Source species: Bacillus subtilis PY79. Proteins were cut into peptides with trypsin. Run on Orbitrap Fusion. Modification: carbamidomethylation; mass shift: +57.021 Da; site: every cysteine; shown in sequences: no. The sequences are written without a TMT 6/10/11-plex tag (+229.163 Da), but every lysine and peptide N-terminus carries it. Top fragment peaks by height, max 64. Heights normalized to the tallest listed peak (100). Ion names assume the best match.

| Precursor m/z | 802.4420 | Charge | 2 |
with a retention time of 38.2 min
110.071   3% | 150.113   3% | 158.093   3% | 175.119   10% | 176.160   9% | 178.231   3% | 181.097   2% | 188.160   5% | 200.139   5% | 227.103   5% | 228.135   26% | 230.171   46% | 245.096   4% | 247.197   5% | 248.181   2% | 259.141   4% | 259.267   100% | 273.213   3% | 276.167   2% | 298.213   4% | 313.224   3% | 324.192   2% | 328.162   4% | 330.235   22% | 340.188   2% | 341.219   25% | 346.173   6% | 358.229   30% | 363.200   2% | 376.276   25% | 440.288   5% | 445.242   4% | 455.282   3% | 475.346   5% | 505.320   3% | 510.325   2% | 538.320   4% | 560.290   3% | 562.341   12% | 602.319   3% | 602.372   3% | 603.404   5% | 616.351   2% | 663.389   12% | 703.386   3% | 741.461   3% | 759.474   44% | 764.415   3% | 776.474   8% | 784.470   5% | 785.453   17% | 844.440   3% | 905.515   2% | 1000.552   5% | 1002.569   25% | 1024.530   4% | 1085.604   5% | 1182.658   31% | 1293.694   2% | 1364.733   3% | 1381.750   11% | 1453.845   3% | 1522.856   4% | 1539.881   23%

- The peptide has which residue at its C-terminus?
  That is lysine (K).

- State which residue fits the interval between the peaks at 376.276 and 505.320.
  Difference 129.044, in line with glutamate (E) (residue mass 129.043).

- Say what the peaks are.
  376.276 = y1, 505.320 = y2, 562.341 = y3, 663.389 = y4, 776.474 = y5, 905.515 = y6, 1002.569 = y7, 358.229 = b1, 455.282 = b2, 602.319 = b3, 1085.604 = y8-CH4SO, 1182.658 = y9-CH4SO, 538.320 = b3-CH4SO, 764.415 = b5-CH4SO, 1024.530 = b7-H2O, 330.235 = a1, 340.188 = internal PEL, 230.171 = cleaved tag

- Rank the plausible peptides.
  QPM[Oxidation]PELTGEK 99%

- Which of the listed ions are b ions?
  b1, b2 and b3.

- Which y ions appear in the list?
  y1, y2, y3, y4, y5, y6 and y7.

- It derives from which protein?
  Thiol-disulfide oxidoreductase YkuV (ykuV, O31699), residues 5 to 14.

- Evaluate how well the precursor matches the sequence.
  theoretical_mz=802.4419; error=+0.1 ppm.